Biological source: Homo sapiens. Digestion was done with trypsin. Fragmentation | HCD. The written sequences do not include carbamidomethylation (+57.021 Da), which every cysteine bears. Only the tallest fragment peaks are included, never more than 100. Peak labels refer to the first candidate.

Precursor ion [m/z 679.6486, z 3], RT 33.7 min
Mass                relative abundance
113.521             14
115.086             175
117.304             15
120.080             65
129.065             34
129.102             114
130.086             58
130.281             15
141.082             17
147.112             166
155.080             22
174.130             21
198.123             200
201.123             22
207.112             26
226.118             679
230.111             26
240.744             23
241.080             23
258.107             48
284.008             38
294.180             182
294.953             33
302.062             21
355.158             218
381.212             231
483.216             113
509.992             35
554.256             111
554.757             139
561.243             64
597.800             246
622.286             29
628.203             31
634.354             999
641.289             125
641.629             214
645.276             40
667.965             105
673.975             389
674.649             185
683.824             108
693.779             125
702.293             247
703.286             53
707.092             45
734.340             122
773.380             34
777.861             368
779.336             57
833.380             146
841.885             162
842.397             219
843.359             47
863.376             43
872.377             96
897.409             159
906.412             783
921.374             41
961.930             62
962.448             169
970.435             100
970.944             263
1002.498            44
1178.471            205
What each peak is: y1 at 147.112, y2 at 294.180, y3 at 381.212, y6 at 634.354, y11²⁺ at 597.800, y13²⁺ at 683.824, y14²⁺ at 734.340, y15²⁺ at 777.861, y16²⁺ at 841.885, y17²⁺ at 906.412, y18²⁺ at 970.435, b2 at 226.118, b3 at 355.158, b4 at 483.216, b8 at 843.359, b13²⁺ at 702.293, b15²⁺ at 779.336, b17²⁺ at 872.377, y1-H2O at 129.102, y1-NH3 at 130.086, y16-NH3²⁺ at 833.380, y17-H2O²⁺ at 897.409, y18-NH3²⁺ at 961.930, b13-NH3²⁺ at 693.779, b17-H2O²⁺ at 863.376, a2 at 198.123, prec-NH3³⁺ at 673.975, PG internal at 155.080, QE-CO internal at 230.111, QE internal at 258.107, imm F at 120.080
Candidates, best first:
  PQEQSTGDTMGRDPGVSFK - 0.99
PTMs: none; Chemical formula: C84H133N25O32S; Monoisotopic mass: 2035.9269 Da; Share of listed intensity explained: 71%; Protein match: Outer kinetochore KNL1 complex subunit ZWINT (ZWINT, O95229); Taxon: Homo sapiens; Neutral mass: 2035.924 Da; Residues whose order the peaks leave open: G7-D8, T9-D13, P14-G15